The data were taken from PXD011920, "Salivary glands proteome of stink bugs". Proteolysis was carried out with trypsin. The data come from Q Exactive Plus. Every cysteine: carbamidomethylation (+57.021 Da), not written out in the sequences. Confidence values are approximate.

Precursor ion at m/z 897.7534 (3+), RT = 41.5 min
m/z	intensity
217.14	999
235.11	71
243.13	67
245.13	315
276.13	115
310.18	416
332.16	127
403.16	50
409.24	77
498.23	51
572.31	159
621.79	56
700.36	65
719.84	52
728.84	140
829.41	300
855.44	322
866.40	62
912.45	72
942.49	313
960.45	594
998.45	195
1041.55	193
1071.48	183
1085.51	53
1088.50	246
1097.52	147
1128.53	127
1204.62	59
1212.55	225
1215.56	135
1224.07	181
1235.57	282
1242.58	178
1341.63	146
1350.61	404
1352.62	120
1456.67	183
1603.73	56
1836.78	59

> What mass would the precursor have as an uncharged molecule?
Subtract 1.00728 from the m/z and multiply the result by 3: 2690.238 Da.

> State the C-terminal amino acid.
Lysine, written K.

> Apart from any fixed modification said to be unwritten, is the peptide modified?
Modifications to report: none.

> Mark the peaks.
mz,ion
310.18,y2 +YK
409.24,y3 +V
572.31,y4 +Y
700.36,y5 +Q
829.41,y6 +E
960.45,y7 +M
1088.50,y8 +Q
1235.57,y9 +F
1350.61,y10 +D
1836.78,y15
1224.07,y21^2+
245.13,b2 +ML
332.16,b3 +S
855.44,b8
912.45,b9 +G
1128.53,b11 +SE
1242.58,b12 +N
621.79,b12^2+
1341.63,b13 +V
1456.67,b14 +D
728.84,b14^2+
1603.73,b15 +F
866.40,b16^2+ +Q
1071.48,y8-17
1085.51,y18-18^2+
1215.56,y21-17^2+
719.84,b14-18^2+
217.14,a2
276.13,internal FQ

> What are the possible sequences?
#1 MLSATTHIGSENVDFQMEQYVYK, probability 0.99

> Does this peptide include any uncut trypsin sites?
Missed sites: 0.

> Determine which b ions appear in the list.
b2, b3, b8, b9, b11, b12, b13, b14, b15 and b16.